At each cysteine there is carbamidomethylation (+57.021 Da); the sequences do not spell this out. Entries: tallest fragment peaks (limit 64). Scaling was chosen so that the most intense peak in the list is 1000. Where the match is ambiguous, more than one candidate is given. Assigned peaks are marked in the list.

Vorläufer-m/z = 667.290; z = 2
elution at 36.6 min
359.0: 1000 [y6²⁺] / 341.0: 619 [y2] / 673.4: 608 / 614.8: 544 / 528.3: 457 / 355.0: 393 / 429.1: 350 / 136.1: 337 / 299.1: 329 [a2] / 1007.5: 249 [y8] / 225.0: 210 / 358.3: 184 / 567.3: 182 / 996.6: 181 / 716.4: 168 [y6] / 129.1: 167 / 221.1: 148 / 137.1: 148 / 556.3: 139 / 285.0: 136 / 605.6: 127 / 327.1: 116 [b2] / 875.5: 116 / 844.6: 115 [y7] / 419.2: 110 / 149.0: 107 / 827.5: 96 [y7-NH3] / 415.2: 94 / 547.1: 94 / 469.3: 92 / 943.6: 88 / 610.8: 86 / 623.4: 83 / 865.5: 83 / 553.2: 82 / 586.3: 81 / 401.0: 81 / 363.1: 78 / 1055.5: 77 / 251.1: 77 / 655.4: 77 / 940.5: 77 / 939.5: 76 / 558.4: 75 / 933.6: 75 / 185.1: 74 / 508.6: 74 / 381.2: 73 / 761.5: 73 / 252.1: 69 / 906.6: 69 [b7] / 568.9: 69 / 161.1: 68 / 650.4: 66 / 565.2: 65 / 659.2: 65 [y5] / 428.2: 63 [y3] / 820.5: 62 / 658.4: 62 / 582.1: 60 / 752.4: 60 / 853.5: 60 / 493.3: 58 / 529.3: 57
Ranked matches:
- YYYQGCASWK(+8) [99%]
Modified residues: a heavy SILAC label on K10; Formula: C56[13C]6H80N12[15N]2O17S; Organism: Homo sapiens; Residues the ladder does not order: C6-A7, W9-K10

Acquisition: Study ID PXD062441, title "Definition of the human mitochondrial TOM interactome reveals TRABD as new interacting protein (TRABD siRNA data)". The biological material was derived from Homo sapiens. The sample: strain: HEK293 Flp-In T-REx; material: whole cell lysate; medium: SILAC DMEM high glucose with 10% dialyzed FBS; time: 72 h after siRNA transfection; silac mix: TRABD siRNA versus non-targeting siRNA. Cleavage enzyme: trypsin. Spectra were acquired by HCD fragmentation; the instrument was Orbitrap Ascend. Expect fragment mass errors of up to 0.5 m/z.